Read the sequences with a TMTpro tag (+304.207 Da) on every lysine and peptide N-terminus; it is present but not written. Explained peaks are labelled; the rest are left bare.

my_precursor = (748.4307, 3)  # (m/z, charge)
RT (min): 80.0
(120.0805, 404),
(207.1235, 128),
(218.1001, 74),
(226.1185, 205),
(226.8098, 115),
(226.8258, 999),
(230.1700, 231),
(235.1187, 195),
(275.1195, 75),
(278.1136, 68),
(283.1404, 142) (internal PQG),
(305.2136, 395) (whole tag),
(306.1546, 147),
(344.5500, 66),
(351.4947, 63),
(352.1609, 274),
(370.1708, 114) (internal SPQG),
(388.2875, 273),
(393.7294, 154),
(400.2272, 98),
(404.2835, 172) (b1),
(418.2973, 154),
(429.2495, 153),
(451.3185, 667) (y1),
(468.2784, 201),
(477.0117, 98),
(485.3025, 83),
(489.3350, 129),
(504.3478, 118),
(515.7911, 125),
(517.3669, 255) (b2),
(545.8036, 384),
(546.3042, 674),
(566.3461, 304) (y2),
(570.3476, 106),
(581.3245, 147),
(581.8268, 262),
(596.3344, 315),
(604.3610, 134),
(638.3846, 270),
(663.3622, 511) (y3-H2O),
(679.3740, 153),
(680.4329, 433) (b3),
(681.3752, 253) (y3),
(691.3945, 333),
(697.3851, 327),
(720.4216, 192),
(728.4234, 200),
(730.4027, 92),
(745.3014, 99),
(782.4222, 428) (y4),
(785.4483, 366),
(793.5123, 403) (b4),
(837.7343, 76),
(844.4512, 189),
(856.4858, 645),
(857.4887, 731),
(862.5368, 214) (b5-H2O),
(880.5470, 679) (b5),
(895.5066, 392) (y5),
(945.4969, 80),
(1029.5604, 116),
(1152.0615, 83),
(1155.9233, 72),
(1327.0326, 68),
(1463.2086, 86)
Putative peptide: VIYLSPQGSVLTDDK
Confidence in the match: confident, 99%
PTMs: only the fixed ones
Chemical formula: C89[13C]14H169N19[15N]4O31
Calculated monoisotopic mass: 2242.2706 Da
Mass error: -0.1 ppm
Bond coverage: 10 of 14
Organism: Bdellovibrio bacteriovorus
Observed mass: 2242.270 Da

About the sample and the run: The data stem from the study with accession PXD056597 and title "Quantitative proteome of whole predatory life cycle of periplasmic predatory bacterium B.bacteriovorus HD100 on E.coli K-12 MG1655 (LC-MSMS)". The biological source of the sample is Bdellovibrio bacteriovorus HD100. Conditions of this sample: strain: HD100 and K-12 MG1655; material: cell pellet; genotype: wild type; medium: Ca/HEPES buffer. For digestion, trypsin was used. Mass spectrometer: Orbitrap Fusion Lumos.